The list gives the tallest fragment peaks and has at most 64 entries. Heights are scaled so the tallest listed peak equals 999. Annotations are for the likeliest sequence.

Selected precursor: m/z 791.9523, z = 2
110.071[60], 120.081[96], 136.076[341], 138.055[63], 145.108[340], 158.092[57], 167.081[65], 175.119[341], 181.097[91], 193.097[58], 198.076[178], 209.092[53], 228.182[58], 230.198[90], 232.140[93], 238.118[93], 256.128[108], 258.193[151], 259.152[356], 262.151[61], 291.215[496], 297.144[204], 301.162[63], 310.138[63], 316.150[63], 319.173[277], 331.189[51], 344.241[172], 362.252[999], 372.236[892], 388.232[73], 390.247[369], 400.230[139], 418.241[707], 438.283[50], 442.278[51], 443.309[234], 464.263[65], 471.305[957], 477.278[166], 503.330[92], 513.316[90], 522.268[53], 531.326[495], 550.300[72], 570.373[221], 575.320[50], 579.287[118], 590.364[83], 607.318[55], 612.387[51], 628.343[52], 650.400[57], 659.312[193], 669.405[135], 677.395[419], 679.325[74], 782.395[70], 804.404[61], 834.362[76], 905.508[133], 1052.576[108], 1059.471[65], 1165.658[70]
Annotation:
F immonium: 120.08
intact tag: 145.11
b1: 232.14
y1: 291.22
b2-H2O: 301.16
internal LN(+0.98)S: 316.15
b2: 319.17
y2-H2O: 344.24
y2: 362.25
a3: 390.25
b3-H2O: 400.23
b3: 418.24
y3: 477.28
a4: 503.33
b4-H2O: 513.32
b4: 531.33
y4: 590.36
y5: 677.40
y7: 905.51
y8: 1052.58
y9: 1165.66
Suggested sequence: (+144.10)-SSVLFLN(+0.98)SLDAK(+144.10), 0.98
Mods: an iTRAQ 4-plex tag on the N-terminus, deamidation on N7 and an iTRAQ 4-plex tag on K12
Elemental formula: C66[13C]6H119N15[15N]2O22
Protein match: DnaJ homolog subfamily C member 10 (Dnajc10, Q9DC23)
Order taken from the database: L6-N7

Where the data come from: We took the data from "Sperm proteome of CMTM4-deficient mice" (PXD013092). Sample: Mus musculus. The sample: material: sperm; itraq mix: Cmtm4 knockout and wild type. Proteolysis was carried out with trypsin. Recorded on Q Exactive.